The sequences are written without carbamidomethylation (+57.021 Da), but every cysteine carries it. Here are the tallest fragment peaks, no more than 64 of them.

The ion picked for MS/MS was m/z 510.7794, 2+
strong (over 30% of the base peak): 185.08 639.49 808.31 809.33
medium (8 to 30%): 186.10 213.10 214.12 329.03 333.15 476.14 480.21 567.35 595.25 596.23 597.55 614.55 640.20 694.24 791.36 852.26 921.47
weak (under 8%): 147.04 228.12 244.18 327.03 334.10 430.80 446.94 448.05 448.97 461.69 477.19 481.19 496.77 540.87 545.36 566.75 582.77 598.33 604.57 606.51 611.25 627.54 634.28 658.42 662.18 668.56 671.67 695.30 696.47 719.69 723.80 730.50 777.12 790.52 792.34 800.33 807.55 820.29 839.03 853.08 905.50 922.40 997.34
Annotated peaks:
m/z 147.04: y1
m/z 333.15: y2
m/z 480.21: y3
m/z 595.25: y4
m/z 694.24: y5
m/z 808.31: y6
m/z 921.47: y7
m/z 213.10: b2
m/z 791.36: y6-NH3
m/z 185.08: a2
m/z 481.19: y3 isotope
m/z 695.30: y5 isotope
m/z 792.34: y6-NH3 isotope
m/z 809.33: y6 isotope
m/z 922.40: y7 isotope
Rank 1: VINVDFWK (firm)
PTMs: none
Precursor mass error: +0.2 ppm
Matched intensity: 54%
Backbone bonds with an ion: 7 of 7
Species: Filifactor alocis
Neutral mass: 1019.544 Da
Order taken from the database: none

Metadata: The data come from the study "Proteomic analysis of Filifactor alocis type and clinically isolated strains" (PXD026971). The material is from Filifactor alocis. Conditions of this sample: material: cells; medium: fastidious anaerobe agar; time: 3 days; extract: tryptic digest (PreOmics iST). Digestion: trypsin. The mass spectrometer used was Orbitrap Fusion, with HCD as the fragmentation method. Low-resolution MS/MS; allow 0.5 m/z on fragment masses.